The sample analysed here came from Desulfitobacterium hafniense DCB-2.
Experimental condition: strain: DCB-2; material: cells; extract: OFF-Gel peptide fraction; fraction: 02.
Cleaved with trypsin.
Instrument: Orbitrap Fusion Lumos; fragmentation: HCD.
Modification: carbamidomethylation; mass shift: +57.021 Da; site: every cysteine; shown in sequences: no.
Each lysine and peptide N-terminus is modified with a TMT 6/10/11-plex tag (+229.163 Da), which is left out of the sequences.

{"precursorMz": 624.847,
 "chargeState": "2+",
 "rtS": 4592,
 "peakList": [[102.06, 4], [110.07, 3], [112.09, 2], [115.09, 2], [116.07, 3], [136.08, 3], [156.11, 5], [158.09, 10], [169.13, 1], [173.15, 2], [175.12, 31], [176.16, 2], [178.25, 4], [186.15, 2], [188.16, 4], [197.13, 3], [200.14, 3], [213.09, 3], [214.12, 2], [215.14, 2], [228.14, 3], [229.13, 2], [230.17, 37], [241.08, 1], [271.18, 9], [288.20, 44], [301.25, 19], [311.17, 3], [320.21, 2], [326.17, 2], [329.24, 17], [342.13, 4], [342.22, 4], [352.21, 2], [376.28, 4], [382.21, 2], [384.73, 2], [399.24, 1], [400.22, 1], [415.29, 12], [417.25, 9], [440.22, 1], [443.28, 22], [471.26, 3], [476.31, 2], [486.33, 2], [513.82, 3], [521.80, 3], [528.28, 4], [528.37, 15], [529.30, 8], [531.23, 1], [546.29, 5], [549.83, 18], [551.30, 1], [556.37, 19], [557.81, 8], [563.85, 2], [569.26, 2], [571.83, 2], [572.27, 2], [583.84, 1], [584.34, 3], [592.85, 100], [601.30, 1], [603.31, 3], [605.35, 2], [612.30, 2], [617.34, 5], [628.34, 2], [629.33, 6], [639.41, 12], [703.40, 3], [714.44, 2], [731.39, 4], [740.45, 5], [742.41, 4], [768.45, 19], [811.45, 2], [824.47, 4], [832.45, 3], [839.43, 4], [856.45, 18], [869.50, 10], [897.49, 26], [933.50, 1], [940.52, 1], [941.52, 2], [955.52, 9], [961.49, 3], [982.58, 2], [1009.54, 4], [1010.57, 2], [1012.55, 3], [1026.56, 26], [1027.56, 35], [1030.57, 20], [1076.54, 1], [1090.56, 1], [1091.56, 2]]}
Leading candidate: VNLM[+15.9949]EELR (99%)
Explained intensity: 62%
Cleavages seen: 7 of 7
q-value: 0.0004
Source protein: Signal recognition particle receptor FtsY (ftsY, B8FRM3)
Organism: Desulfitobacterium hafniense
Neutral mass: 1247.679 Da
Annotated peaks:
m/z 102.06: immonium E
m/z 112.09: immonium R-NH3
m/z 158.09: y1-NH3
m/z 175.12: y1
m/z 230.17: intact tag
m/z 271.18: y2-NH3
m/z 288.20: y2
m/z 301.25: a1
m/z 329.24: b1
m/z 399.24: y3-H2O
m/z 400.22: y3-NH3
m/z 415.29: a2
m/z 417.25: y3
m/z 443.28: b2
m/z 528.28: y4-H2O
m/z 528.37: a3
m/z 546.29: y4
m/z 556.37: b3
m/z 592.85: prec-CH4SO^2
m/z 629.33: y5-CH4SO
m/z 639.41: b4-CH4SO
m/z 703.40: b4
m/z 742.41: y6-CH4SO
m/z 768.45: b5-CH4SO
m/z 832.45: b5
m/z 856.45: y7-CH4SO
m/z 897.49: b6-CH4SO
m/z 933.50: a6
m/z 961.49: b6
m/z 1010.57: b7-CH4SO